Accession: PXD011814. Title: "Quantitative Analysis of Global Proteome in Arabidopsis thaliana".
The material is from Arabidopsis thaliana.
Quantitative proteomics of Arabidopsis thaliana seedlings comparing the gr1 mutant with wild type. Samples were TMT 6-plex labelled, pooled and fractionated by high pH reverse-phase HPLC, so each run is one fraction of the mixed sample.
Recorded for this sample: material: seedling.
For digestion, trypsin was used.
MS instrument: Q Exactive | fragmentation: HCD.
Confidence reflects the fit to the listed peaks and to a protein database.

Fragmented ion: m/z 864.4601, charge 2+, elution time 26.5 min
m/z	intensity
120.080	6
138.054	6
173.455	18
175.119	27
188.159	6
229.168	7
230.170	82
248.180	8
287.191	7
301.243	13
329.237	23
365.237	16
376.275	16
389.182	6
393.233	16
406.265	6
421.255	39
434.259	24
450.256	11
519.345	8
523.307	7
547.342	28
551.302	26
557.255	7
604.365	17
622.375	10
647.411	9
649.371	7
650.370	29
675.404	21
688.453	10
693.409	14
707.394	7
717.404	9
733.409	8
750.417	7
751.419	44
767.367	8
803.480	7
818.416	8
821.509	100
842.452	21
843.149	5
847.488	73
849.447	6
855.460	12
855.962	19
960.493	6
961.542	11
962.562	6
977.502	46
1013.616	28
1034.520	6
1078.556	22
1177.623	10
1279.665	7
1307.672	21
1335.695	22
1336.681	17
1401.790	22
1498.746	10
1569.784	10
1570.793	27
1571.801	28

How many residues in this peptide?
The peptide has 14 residues.

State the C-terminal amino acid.
Arginine, symbol R.

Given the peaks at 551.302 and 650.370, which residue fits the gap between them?
The step is 99.068; valine (V) has residue mass 99.068 and matches it.

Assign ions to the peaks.
175.12 = y1, 421.26 = y3, 767.37 = y7, 977.50 = y9, 1078.56 = y10, 1177.62 = y11, 1335.70 = y13, 393.23 = b1, 450.26 = b2, 551.30 = b3, 650.37 = b4, 751.42 = b5, 1307.67 = b11, 733.41 = b5-H2O, 365.24 = a1, 523.31 = a3, 622.38 = a4, 1279.67 = a11, 855.46 = precursor-H2O²⁺, 557.26 = PISGSD internal, 120.08 = Imm-F, 230.17 = intact tag, 855.96 = precursor-H2O²⁺ 13C

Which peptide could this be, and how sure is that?
  (+229.16)-YGTVTPISGSDFVR	confident

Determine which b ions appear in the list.
b1, b2, b3, b4, b5 and b11.

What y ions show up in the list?
y1, y3, y7, y9, y10, y11 and y13.